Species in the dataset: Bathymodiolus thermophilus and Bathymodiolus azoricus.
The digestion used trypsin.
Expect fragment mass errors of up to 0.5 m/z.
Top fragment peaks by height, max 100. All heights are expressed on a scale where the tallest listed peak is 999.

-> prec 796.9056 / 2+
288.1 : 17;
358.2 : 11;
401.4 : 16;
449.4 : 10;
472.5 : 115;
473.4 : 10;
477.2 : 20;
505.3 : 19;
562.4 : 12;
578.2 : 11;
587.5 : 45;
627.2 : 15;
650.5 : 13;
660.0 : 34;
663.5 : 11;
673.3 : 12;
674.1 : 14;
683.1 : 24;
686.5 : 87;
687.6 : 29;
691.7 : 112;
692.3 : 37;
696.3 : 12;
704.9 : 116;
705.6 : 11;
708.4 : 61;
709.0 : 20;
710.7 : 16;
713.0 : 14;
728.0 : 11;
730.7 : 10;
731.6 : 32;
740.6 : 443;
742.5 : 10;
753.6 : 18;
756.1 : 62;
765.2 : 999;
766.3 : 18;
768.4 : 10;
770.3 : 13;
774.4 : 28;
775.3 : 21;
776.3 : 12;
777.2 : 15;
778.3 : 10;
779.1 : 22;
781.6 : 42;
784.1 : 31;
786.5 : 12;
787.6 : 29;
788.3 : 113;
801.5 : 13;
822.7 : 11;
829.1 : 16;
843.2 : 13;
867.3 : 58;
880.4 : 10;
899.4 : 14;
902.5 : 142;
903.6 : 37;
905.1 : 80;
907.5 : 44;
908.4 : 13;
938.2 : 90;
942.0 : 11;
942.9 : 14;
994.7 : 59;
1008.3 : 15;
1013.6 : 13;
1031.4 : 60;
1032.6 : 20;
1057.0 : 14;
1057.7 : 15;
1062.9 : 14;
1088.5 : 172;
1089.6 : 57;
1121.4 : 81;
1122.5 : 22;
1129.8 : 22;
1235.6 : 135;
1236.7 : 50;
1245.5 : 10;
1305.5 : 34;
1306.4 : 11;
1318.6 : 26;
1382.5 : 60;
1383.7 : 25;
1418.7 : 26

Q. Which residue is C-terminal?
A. Arginine (R)

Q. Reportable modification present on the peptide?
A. Yes, this peptide carries oxidation on M3.

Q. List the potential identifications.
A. LPM(+15.99)FGETDVDAILR
P(correct): 99%
Could also be: none in contention

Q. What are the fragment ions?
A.
* 472.5 = y4+
* 473.4 = y4+ 13C
* 477.2 = a4+
* 587.5 = y5+
* 686.5 = y6+
* 687.6 = y6+ 13C
* 740.6 = y13++
* 774.4 = b7-H2O+
* 902.5 = y8+
* 903.6 = y8+ 13C
* 907.5 = b8+
* 908.4 = b8+ 13C
* 1031.4 = y9+
* 1088.5 = y10+
* 1089.6 = y10+ 13C
* 1121.4 = b10+
* 1122.5 = b10+ 13C
* 1235.6 = y11+
* 1236.7 = y11+ 13C
* 1305.5 = b12+
* 1306.4 = b12+ 13C
* 1382.5 = y12+
* 1383.7 = y12+ 13C
* 1418.7 = b13+

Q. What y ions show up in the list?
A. y4, y5, y6, y8, y9, y10, y11, y12 and y13.

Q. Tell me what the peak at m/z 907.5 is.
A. Ion b8+ is the peak at m/z 907.5: the first 8 residues (LPMFGETD), charge 1+.

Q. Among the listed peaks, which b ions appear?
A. b8, b10, b12 and b13.

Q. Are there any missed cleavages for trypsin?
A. The peptide contains none.